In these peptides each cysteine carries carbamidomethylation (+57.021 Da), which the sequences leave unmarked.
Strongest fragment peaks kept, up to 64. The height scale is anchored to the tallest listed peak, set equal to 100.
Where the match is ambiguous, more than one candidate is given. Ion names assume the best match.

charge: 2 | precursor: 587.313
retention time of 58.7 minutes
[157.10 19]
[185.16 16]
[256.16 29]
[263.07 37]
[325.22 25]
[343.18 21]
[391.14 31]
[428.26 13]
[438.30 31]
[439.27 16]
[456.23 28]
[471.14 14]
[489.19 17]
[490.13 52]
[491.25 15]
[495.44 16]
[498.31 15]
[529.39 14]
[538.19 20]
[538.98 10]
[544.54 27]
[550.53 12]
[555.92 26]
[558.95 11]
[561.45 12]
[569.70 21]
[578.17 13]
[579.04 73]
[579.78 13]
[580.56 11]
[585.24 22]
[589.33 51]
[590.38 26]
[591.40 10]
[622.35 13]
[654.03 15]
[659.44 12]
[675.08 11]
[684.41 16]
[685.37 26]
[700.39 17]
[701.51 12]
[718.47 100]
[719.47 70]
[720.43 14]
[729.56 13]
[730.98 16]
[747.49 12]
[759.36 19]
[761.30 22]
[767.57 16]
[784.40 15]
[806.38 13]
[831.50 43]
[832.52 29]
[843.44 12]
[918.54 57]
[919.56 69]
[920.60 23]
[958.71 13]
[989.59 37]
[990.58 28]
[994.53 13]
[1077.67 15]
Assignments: 263.07 [y2+]; 391.14 [y3+]; 490.13 [y4+]; 589.33 [y5+]; 718.47 [y6+]; 831.50 [y7+]; 918.54 [y8+]; 989.59 [y9+]; 495.44 [y9++]; 185.16 [b2+]; 256.16 [b3+]; 343.18 [b4+]; 456.23 [b5+]; 585.24 [b6+]; 684.41 [b7+]; 700.39 [y6-H2O+]; 325.22 [b4-H2O+]; 438.30 [b5-H2O+]; 157.10 [a2+]; 428.26 [a5+]; 578.17 [parent-H2O++]; 491.25 [y4+ 13C]; 590.38 [y5+ 13C]; 832.52 [y7+ 13C]
Hits:
1. SPASIEVVKPM[Oxidation] (prob. 98%)
PTMs: oxidation on M11; Formula: C51H88N12O17S; Intensity explained: 48%; Protein match: Guanine nucleotide-binding protein-like 3 (GNL3, Q9BVP2); Location: 324-334; Measured neutral mass: 1172.611 Da; Peptide ends: one end was not made by the enzyme

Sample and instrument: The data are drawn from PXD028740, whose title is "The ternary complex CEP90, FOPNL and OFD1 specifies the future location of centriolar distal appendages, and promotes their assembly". Sample origin: Homo sapiens. Sample conditions: strain: HEK293 Flp-In T-REx; material: centrosome-nucleus complexes; extract: streptavidin pull-down (BioID). For digestion, trypsin was used. Acquisition details: instrument Orbitrap Fusion, fragmentation CID. Fragments were measured at unit resolution, so match them within 0.5 m/z.